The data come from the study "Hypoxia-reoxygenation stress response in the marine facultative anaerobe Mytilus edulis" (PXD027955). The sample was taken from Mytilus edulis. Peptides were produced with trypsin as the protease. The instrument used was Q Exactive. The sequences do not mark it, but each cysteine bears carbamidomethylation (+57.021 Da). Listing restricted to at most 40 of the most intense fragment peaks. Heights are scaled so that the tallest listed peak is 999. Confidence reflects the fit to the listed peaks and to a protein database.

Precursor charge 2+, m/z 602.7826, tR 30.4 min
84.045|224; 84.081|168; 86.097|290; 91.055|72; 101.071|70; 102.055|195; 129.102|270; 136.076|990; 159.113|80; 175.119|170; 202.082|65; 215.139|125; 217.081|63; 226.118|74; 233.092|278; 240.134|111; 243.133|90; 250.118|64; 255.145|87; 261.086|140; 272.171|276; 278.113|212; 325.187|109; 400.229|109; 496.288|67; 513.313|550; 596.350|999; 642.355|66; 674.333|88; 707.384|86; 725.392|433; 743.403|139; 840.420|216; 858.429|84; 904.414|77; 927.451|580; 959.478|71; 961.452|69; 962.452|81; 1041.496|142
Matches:
  YNSDEPVQPR: near certain, 99%
Modifications: none | Formula: C51H77N15O19 | Intensity explained: 65% | Bonds covered: 8 of 9 | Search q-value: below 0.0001 | Precursor neutral mass: 1203.551 Da
Fragment ions: y5 at 596.350, imm(Y) at 136.076, y8 at 927.451, y6 at 725.392, y2 at 272.171, imm(E-H2O) at 84.045, y7 at 840.420, b2 at 278.113, imm(E) at 102.055, y1 at 175.119, y9 at 1041.496, b2-NH3 at 261.086, int. PVQ at 325.187, y3 at 400.229, y2-NH3 at 255.145, y6-H2O at 707.384, int. QP at 226.118, imm(Q) at 101.071, int. NS at 202.082, a2 at 250.118